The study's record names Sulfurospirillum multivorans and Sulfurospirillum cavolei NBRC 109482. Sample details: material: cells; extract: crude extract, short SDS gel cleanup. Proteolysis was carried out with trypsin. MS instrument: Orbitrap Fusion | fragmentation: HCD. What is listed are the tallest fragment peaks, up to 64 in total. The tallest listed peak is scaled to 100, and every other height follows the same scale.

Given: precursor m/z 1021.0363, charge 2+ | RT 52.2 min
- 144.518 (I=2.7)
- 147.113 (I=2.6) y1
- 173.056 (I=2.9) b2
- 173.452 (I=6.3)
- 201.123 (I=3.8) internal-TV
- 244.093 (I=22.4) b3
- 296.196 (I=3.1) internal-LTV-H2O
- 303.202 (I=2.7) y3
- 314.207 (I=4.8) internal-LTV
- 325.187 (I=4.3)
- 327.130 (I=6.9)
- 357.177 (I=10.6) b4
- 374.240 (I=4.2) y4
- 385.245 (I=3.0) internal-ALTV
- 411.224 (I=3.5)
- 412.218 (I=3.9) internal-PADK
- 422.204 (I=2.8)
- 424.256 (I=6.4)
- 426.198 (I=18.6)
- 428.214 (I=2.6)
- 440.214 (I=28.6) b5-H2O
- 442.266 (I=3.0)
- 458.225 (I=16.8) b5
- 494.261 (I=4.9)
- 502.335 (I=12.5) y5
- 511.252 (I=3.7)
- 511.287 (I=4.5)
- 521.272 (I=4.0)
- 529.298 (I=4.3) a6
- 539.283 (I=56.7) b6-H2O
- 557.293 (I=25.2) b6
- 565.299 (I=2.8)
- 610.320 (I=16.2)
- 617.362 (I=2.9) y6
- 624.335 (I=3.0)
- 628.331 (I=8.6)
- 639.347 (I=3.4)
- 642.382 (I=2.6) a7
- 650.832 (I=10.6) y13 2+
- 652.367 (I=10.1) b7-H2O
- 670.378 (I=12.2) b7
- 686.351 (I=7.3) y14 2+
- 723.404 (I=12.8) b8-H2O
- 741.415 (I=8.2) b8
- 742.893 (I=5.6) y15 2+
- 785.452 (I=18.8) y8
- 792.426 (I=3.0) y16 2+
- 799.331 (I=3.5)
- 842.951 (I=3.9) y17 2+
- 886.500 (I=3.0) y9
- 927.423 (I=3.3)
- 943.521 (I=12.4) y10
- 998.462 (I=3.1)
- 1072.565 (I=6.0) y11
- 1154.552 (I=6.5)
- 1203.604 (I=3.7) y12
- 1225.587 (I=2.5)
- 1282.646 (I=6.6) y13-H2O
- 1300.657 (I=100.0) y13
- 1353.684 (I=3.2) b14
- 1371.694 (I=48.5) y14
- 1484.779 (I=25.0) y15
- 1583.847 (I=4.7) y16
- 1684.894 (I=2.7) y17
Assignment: DGALTVIAPMEGTPADKAGVK [99%]
Calculated mass: 2040.0561 Da
Cleavages seen: 18 of 20
Neutral mass: 2040.058 Da